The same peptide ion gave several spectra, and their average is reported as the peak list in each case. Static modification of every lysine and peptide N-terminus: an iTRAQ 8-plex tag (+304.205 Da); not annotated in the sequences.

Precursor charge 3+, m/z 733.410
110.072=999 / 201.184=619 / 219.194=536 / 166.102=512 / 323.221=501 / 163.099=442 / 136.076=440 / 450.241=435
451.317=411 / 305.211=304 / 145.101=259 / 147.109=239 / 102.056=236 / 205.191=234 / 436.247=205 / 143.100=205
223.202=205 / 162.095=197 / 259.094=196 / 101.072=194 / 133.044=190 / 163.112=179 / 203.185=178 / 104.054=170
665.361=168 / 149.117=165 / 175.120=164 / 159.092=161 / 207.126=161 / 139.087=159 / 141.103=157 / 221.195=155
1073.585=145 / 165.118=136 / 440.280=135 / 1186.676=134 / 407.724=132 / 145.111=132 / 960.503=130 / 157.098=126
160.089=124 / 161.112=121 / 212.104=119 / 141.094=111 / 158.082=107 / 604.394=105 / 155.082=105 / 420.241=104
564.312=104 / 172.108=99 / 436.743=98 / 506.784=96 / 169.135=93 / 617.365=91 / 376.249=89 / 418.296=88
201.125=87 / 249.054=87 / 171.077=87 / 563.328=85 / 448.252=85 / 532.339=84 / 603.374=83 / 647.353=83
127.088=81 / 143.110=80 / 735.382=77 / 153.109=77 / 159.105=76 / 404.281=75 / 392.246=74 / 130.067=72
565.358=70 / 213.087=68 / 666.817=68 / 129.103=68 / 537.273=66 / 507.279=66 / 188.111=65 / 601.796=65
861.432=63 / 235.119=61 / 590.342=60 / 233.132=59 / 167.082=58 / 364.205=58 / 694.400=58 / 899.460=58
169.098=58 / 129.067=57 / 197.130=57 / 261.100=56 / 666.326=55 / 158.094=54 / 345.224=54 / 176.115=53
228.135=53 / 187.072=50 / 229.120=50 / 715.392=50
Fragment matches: 175.12 -> y(1); 617.37 -> y(5); 861.43 -> y(7); 960.50 -> y(8); 1073.59 -> y(9); 1186.68 -> y(10); 436.25 -> b(1); 564.31 -> b(2); 665.36 -> b(3); 899.46 -> b(5); 450.24 -> b(5)++; 506.78 -> b(6)++; 563.33 -> b(7)++; 158.09 -> y(1)-NH3; 647.35 -> b(3)-H2O; 101.07 -> imm Q; 102.06 -> imm E; 104.05 -> imm M; 110.07 -> imm H; 305.21 -> tag ion; 507.28 -> b(6)++ M+1
Call: MQTPHILIVEDELVTR
Est. probability: 99%
Calculated monoisotopic mass: 2197.2083 Da
Intensity explained: 26%
Bonds covered: 10 of 15
From protein: Aerobic respiration control protein ArcA (arcA, P0A9Q1)
Order not fixed by the main ion series: P4-H5, E10-D11, E12-T15

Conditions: Origin (species): Escherichia coli. Fragmentation by HCD.